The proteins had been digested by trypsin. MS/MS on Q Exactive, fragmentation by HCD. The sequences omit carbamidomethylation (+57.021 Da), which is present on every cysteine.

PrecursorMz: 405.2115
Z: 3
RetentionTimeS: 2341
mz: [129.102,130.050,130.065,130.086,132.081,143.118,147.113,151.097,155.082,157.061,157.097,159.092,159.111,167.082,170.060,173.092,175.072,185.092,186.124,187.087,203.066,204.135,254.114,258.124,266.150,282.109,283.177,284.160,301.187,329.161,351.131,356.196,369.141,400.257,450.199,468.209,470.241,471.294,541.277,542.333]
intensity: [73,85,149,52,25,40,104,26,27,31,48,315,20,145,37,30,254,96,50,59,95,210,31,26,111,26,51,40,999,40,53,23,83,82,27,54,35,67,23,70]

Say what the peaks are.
{"147.113": "y1 +K", "204.135": "y2 +G", "301.187": "y3 +P", "151.097": "y3 2+", "400.257": "y4 +V", "471.294": "y5 +A", "542.333": "y6 +A", "203.066": "b2 +DS", "129.102": "y1-H2O", "130.086": "y1-NH3", "186.124": "y2-H2O", "283.177": "y3-H2O", "284.160": "y3-NH3", "356.196": "y7-NH3 2+", "282.109": "b3-H2O", "369.141": "b4-H2O", "468.209": "b5-H2O", "175.072": "a2", "155.082": "internal PG", "157.097": "internal SP-CO", "167.082": "internal SP-H2O", "185.092": "internal SP", "258.124": "internal WA", "329.161": "internal WAA", "470.241": "internal PSVW", "541.277": "internal PSVWA", "159.092": "W immonium"}

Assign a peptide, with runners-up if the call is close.
DSPSVWAAVPGK (99%)

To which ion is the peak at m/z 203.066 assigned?
Identity of m/z 203.066: b2 - the first 2 residues (DS), charge 1+.

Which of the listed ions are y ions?
y1, y2, y3, y4, y5 and y6.

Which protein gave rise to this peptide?
Profilin-1 (PFN1, P07737), residues 27 to 38.